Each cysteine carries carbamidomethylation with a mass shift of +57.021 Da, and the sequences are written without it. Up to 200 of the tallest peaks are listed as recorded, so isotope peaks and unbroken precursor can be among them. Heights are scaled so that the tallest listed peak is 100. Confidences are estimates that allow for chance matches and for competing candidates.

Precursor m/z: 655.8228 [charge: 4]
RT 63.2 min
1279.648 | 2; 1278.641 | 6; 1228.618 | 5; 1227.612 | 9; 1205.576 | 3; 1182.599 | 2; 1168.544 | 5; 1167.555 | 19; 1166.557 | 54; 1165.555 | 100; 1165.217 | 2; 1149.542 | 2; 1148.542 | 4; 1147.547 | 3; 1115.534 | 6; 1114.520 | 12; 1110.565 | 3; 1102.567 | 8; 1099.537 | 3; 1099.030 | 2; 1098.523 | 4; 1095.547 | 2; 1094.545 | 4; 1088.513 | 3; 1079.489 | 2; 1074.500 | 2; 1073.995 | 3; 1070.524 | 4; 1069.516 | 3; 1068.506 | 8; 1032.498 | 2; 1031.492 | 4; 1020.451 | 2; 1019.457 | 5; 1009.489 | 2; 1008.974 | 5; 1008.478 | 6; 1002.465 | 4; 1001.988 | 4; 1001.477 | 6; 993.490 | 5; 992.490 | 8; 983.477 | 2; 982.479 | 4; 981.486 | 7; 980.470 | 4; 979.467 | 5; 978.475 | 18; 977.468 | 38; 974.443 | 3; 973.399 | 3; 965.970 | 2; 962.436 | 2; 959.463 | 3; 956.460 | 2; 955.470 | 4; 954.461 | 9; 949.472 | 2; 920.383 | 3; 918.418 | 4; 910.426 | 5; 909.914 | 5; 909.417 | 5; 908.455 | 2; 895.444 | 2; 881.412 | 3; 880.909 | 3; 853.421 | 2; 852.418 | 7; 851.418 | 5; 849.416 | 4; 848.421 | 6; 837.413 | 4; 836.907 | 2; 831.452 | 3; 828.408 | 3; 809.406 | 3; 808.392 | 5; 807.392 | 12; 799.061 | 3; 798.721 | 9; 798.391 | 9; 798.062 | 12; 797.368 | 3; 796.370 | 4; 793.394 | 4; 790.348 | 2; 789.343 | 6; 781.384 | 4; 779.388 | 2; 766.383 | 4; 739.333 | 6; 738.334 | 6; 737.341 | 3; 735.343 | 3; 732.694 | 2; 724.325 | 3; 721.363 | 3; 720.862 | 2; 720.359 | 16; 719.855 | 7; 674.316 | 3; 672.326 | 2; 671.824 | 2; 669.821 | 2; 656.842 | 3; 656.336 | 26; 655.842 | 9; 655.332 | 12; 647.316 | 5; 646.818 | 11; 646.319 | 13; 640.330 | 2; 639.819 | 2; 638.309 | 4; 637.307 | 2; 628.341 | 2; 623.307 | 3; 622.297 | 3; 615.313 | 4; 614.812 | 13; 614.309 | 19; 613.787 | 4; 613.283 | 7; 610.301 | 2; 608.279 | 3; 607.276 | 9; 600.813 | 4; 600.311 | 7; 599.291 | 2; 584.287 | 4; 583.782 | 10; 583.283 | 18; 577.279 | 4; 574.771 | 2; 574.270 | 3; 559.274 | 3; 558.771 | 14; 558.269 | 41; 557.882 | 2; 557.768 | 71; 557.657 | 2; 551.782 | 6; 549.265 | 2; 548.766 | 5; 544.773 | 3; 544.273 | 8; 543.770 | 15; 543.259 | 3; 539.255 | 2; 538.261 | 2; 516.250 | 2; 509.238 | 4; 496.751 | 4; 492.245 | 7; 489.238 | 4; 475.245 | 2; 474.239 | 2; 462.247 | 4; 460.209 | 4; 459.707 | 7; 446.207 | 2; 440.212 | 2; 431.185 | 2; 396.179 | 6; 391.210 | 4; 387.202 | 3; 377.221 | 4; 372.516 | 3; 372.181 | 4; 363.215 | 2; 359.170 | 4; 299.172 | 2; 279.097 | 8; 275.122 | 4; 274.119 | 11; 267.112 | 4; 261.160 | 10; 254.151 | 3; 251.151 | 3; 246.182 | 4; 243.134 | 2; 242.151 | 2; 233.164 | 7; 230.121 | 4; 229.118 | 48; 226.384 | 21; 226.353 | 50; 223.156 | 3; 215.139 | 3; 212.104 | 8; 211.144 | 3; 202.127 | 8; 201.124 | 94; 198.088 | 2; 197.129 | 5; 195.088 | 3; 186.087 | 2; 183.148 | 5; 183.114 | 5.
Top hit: VEPVGHADTGLEHIPNFSLDDMVK, near certain, 99%
PTMs: none
Formula: C115H178N30O38S
Monoisotopic mass: 2619.2639 Da
Mass error: -0.7 ppm
Matched intensity: 41%
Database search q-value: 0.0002
From protein: Partitioning defective 3 homolog (PARD3, Q8TEW0)
Location: 250-273
Order not shown by the fragments: V1-E2, P3-V4, G5-H6, T9-E12, V23-K24
Ion assignments:
183.148  int(IP-CO)
195.088  int(GH)
197.129  int(PV)
201.124  a2
202.127  a2 13C
211.144  int(IP)
212.104  int(PN)
215.139  int(LE-CO)
223.156  int(HI-CO)
229.118  b2
230.121  b2 13C
243.134  int(LE)
246.182  y2
251.151  int(HI)
254.151  int(PVG)
359.170  int(PNF)
377.221  y3
391.210  int(PVGH)
446.207  int(PNFS)
462.247  int(HIPN)
474.239  y4-H2O
492.245  y4
583.283  y10^2
583.782  y10^2 13C
584.287  y10^2 13C2
607.276  y5
608.279  y5 13C
639.819  y11^2
671.824  b13^2
672.326  b13^2 13C
674.316  int(PNFSLD)
720.359  y6
721.363  y6 13C
798.062  y22^3
798.391  y22^3 13C
798.721  y22^3 13C2
799.061  y22^3 13C3
807.392  y7
808.392  y7 13C
908.455  y16^2
954.461  y8
955.470  y8 13C
965.970  y17^2
1001.477  y18^2
1068.506  y9
1069.516  y9 13C
1070.524  y9 13C2
1098.523  y20^2
1099.030  y20^2 13C
1099.537  y20^2 13C2
1147.547  y10-H2O
1148.542  y10-H2O 13C
1149.542  y10-H2O 13C2
1165.555  y10
1166.557  y10 13C
1167.555  y10 13C2
1205.576  b12
1278.641  y11
1279.648  y11 13C

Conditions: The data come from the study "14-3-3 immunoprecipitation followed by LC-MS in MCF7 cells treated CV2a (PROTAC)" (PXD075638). Biological source: Homo sapiens. Experimental condition: strain: MCF7; material: cells; extract: pan-14-3-3 immunoprecipitation. Digestion of the proteins employed trypsin. Instrument used: Orbitrap Exploris 480. Fragmentation used: HCD.